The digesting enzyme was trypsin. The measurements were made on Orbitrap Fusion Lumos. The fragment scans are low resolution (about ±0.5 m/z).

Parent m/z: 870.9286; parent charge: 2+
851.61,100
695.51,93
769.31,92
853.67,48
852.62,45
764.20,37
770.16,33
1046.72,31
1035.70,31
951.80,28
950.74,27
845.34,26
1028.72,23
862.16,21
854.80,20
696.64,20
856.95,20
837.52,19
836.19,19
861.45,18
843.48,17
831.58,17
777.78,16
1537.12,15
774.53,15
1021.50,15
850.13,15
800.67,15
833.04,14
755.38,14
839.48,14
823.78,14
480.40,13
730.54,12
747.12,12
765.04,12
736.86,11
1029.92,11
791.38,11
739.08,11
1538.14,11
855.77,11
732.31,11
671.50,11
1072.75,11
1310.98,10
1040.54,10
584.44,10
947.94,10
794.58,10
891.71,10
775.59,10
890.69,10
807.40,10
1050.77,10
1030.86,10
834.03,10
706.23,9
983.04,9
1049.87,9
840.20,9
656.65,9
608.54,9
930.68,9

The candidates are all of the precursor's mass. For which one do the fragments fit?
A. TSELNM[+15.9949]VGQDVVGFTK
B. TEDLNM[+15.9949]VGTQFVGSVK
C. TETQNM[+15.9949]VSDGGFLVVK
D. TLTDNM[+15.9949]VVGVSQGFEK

Choose D, TLTDNM[+15.9949]VVGVSQGFEK.

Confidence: very strong
Fragment ions:
y8: 851.61
y6: 695.51
y8 isotope: 852.62
y14 2+: 764.20
b10: 1046.72
y9: 950.74
b10-H2O: 1028.72
precursor-H2O 2+: 862.16
y6 isotope: 696.64
b7-NH3: 774.53
y4: 480.40
b10-H2O isotope: 1029.92
b7: 791.38
y12: 1310.98
y7: 794.58
b7-NH3 isotope: 775.59
b8: 890.69
y10: 1049.87
y5: 608.54